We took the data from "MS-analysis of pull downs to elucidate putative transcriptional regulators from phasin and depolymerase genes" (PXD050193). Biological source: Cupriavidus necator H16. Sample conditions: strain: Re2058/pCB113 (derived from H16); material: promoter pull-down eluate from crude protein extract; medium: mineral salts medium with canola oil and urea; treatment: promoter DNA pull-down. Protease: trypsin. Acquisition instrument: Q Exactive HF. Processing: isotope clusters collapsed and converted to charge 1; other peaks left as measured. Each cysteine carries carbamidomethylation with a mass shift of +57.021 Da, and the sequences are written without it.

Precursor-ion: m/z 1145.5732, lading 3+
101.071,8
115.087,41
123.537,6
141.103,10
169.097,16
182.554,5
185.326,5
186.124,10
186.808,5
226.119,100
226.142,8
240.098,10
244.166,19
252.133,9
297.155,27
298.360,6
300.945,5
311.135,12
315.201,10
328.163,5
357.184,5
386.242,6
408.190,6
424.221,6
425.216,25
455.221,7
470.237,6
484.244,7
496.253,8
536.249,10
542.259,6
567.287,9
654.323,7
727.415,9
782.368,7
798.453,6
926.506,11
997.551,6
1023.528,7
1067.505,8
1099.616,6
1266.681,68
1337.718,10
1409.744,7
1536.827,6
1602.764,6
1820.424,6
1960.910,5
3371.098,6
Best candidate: [Gln->pyro-Glu]-QQAPQPTSPTQQAQQPAQQAAPATAGAAGAAAAAAPK
Reliability: very likely
Chemical formula: C145H232N46O51; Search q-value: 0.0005; From protein: Hypothetical membrane spanning protein (H16_A0446, Q0KEH5); Species: Cupriavidus necator; Neutral mass: 3433.698 Da; Residues the ladder does not order: Q1-Q2, P6-Q15, P16-Q18, Q19-A20, P22-T24, G26-A27, G29-A33, P36-K37
Peak assignments: 101.071: imm. Q, 240.098: b2, 244.166: y2, 297.155: internal QAP, 311.135: b3, 315.201: y3, 328.163: internal QQA, 386.242: y4, 408.190: b4, 424.221: internal PQPT, 425.216: internal QAPQ, 484.244: internal PTSPT, 496.253: internal PAQQA, 536.249: b5, 567.287: internal PAQQAA, 654.323: internal PTQQAQ, 727.415: y9, 798.453: y10, 926.506: y12, 997.551: y13, 1266.681: y16, 1337.718: y17, 1536.827: y19, 1602.764: b15